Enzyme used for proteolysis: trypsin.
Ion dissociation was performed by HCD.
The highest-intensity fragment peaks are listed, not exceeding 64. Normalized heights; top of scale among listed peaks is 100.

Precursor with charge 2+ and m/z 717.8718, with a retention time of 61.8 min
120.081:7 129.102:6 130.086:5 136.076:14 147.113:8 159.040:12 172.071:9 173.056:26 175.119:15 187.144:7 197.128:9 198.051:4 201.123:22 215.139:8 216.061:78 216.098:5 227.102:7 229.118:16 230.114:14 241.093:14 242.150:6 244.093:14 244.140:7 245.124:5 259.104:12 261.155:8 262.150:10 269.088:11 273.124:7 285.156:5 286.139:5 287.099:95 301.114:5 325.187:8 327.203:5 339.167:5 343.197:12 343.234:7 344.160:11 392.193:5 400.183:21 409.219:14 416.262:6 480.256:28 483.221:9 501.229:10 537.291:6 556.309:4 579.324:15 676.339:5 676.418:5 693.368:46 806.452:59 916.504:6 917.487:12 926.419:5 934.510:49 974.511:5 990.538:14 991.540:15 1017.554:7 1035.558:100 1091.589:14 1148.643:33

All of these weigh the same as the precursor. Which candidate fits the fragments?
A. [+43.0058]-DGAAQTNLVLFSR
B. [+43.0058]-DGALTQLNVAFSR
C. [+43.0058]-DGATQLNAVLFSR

Answer: B ([+43.0058]-DGALTQLNVAFSR).

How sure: 0.99
Fragment assignments: immonium F at 120.08, b1 at 159.04, y1 at 175.12, LT-CO internal at 187.14, LT-H2O internal at 197.13, b2-H2O at 198.05, LT internal at 215.14, b2 at 216.06, TQ internal at 230.11, QL internal at 242.15, y2-H2O at 244.14, y2-NH3 at 245.12, a3 at 259.10, y2 at 262.15, b3-H2O at 269.09, NVA internal at 285.16, b3 at 287.10, LTQ-H2O internal at 325.19, LNV internal at 327.20, LTQ internal at 343.20, y3-NH3 at 392.19, b4 at 400.18, y3 at 409.22, y4 at 480.26, b5-H2O at 483.22, b5 at 501.23, y5 at 579.32, y6-NH3 at 676.34, y6 at 693.37, y7 at 806.45, y8-H2O at 916.50, y8-NH3 at 917.49, y8 at 934.51, y9-H2O at 1017.55, y9 at 1035.56, y10 at 1148.64